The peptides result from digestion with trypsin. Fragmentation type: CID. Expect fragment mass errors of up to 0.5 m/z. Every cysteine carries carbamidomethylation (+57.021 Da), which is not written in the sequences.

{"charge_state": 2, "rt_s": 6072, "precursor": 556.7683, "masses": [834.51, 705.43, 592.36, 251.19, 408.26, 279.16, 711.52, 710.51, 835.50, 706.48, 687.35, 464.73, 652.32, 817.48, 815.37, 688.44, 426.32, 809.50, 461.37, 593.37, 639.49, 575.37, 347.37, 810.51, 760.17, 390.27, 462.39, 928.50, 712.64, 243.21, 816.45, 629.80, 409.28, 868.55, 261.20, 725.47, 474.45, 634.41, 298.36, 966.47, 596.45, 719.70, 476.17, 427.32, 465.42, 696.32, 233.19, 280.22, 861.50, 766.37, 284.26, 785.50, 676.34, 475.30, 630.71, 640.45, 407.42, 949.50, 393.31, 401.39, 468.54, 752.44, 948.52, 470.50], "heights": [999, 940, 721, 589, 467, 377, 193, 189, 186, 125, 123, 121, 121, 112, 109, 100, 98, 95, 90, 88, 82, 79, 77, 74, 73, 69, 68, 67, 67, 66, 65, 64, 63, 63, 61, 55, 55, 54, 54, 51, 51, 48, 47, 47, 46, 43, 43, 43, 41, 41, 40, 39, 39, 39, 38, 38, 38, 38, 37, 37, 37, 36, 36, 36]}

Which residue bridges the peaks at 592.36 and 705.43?
Delta = 113.07; match: leucine or isoleucine (L/I) (residue mass 113.08).

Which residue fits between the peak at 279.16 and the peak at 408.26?
A gap of 129.10 fits glutamate (E), residue mass 129.04.

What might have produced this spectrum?
DYELMNSIK
Confidence in the match: 0.99
Alternative assignments: none close

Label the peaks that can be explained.
y_2-NH3 = 243.21 | a_2 = 251.19 | b_2-H2O = 261.20 | b_2 = 279.16 | y_3 = 347.37 | b_3-H2O = 390.27 | b_3 = 408.26 | b_3 isotope = 409.28 | y_4 = 461.37 | y_5-NH3 = 575.37 | y_5 = 592.36 | y_5 isotope = 593.37 | b_5 = 652.32 | y_6-H2O = 687.35 | y_6 = 705.43 | y_6 isotope = 706.48 | b_6 = 766.37 | y_7-NH3 = 817.48 | y_7 = 834.51 | y_7 isotope = 835.50 | b_8-H2O = 948.52 | b_8-NH3 = 949.50 | b_8 = 966.47

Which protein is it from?
peptidylprolyl isomerase (B9G79_00070, A0A1Z3N3M0, Bdellovibrio bacteriovorus), residues 306 to 314.

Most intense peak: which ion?
m/z 834.51 corresponds to y_7, i.e. the last 7 residues (ELMNSIK), charge 1+.